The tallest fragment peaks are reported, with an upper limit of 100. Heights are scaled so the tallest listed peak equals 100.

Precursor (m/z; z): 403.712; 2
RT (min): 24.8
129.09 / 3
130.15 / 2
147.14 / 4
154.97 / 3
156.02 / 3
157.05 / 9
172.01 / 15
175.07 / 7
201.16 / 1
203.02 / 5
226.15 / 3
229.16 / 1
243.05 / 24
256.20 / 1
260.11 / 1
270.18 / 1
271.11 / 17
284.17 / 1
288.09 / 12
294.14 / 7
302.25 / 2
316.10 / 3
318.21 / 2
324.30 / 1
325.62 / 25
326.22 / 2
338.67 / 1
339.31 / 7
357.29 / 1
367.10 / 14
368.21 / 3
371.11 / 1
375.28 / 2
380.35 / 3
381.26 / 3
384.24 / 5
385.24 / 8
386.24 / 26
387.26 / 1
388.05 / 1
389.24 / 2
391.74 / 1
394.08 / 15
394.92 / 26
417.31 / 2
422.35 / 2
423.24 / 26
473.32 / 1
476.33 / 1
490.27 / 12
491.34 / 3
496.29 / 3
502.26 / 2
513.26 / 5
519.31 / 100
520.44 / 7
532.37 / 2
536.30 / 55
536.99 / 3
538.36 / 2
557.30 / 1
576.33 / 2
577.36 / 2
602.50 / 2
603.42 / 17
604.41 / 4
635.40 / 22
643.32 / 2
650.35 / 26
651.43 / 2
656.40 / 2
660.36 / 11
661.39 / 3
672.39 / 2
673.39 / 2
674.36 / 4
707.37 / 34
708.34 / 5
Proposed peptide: VGMPFQK
ID confidence: 98%
Not ruled out: n/a
Theoretical neutral mass: 805.4156 Da
Backbone bonds with an ion: 5 of 6
From protein: Large ribosomal subunit protein uL5 (rplE, P12877)
Residues: 173-179
Organism: Bacillus subtilis
Fragment annotation:
147.14 → y1
157.05 → b2
271.11 → b3-NH3
288.09 → b3
325.62 → y5(2+)
367.10 → b4-H2O
368.21 → b4-H2O 13C
385.24 → b4
394.92 → p-H2O(2+)
422.35 → y3
502.26 → y4-NH3
519.31 → y4
520.44 → y4 13C
643.32 → b6-NH3
650.35 → y5
651.43 → y5 13C
660.36 → b6
661.39 → b6 13C
707.37 → y6
708.34 → y6 13C

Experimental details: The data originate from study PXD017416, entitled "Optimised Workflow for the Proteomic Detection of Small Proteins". The sample originates from Bacillus subtilis subsp. subtilis str. 168. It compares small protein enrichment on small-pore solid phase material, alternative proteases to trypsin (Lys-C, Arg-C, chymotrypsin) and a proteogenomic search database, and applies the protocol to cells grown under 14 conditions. The sample: strain: 168 trp+; material: cells (intracellular proteins); extract: Arg-C digest; method: LTQ Orbitrap Elite, CID. Protease for the digest: trypsin. Fragmentation mode: CID. Fragment m/z values are accurate only to about 0.5.